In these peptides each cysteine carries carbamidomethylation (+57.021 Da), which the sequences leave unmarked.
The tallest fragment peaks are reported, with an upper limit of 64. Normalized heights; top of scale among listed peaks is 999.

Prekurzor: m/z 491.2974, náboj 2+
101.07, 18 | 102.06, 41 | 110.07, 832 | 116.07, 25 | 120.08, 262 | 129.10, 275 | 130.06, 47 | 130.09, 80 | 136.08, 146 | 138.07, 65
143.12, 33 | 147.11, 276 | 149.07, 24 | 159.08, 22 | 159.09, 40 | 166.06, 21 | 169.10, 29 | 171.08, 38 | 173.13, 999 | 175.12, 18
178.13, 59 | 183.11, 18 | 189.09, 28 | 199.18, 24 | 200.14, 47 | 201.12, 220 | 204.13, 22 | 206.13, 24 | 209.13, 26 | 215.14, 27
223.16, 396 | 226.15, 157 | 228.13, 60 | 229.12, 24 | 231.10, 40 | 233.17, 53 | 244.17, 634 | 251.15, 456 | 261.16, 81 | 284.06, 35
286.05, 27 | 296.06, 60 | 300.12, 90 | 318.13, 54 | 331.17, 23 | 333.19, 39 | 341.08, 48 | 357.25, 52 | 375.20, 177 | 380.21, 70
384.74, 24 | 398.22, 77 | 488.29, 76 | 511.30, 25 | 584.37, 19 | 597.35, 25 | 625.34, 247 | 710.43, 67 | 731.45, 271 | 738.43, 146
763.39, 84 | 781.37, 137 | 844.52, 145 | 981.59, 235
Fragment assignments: y1 +K at 147.11; y2 +P at 244.17; y3 +L at 357.25; y5 +LN at 584.37; y6 +F at 731.45; y7 +L at 844.52; b2 +HL at 251.15; b3 +F at 398.22; b4 +L at 511.30; b5 +N at 625.34; b6 +L at 738.43; y1-H2O at 129.10; y1-NH3 at 130.09; y2-H2O at 226.15; b3-H2O at 380.21; a2 at 223.16; a5 at 597.35; a6 at 710.43; parent at 981.59; int. LN-CO at 200.14; int. LN at 228.13; int. LF-CO at 233.17; int. LF at 261.16; int. FLN at 375.20; int. LFLN at 488.29; Imm-H at 110.07; Imm-F at 120.08
Top candidate: HLFLNLPK
Match probability: 0.99
Other possibilities: n/a
Molecular formula: C48H76N12O10; Error: -0.5 ppm; Cleavages seen: 7 of 7; Protein match: Methionine--tRNA ligase, cytoplasmic (mars1, A0AB32TPL0); Residues: 476-483; Taxon: Danio rerio; Precursor neutral mass: 980.580 Da

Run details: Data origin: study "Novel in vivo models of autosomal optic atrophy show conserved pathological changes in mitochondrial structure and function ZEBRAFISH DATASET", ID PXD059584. This sample is of Danio rerio origin. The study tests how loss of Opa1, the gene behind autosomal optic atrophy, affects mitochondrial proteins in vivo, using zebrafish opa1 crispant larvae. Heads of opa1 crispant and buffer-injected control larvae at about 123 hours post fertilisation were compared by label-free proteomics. Conditions of this sample: material: larval heads. The digesting enzyme was trypsin. Spectra were acquired on Q Exactive. Fragment peaks have been charge-reduced to 1+ wherever their charge could be determined.